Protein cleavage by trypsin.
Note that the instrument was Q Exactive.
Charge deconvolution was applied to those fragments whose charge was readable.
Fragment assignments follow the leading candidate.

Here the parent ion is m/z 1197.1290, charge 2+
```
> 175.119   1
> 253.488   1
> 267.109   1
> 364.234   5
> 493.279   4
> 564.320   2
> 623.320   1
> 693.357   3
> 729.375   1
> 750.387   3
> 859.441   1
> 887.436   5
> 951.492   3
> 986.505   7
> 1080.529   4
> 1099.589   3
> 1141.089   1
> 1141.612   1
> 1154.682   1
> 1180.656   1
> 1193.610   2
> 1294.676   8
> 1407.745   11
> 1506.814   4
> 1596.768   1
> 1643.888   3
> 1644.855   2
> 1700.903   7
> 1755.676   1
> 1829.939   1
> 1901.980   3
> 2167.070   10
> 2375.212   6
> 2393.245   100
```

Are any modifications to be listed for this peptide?
Modifications to report: none.

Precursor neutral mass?
2392.243 Da = 2 × (m/z − 1.00728).

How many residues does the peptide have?
Peptide length = 21 residues.

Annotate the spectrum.
175.119 y(1), 267.109 internal HE, 364.234 b(3), 493.279 b(4), 564.320 b(5), 623.320 y(5), 693.357 b(6), 750.387 b(7), 859.441 a(8), 887.436 b(8), 951.492 y(8), 986.505 b(9), 1080.529 y(9), 1099.589 b(10), 1193.610 y(10), 1294.676 y(11), 1407.745 y(12), 1506.814 y(13), 1643.888 y(14), 1700.903 y(15), 1829.939 y(16), 2167.070 y(19), 2393.245 precursor

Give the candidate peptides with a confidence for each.
- ILHEAEGHVITLETLNGEVYR (confident)

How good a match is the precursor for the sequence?
The calculated m/z comes out at 1197.1266, for an error of +2.0 ppm.

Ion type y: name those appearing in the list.
y1, y5, y8, y9, y10, y11, y12, y13, y14, y15, y16 and y19.

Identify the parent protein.
Small nuclear ribonucleoprotein Sm D3 (NEMVEDRAFT_v1g86522, A7RM92), residues 9 to 29.

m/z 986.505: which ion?
The ion b(9) gives the peak at m/z 986.505; it corresponds to the first 9 residues (ILHEAEGHV), charge 1+.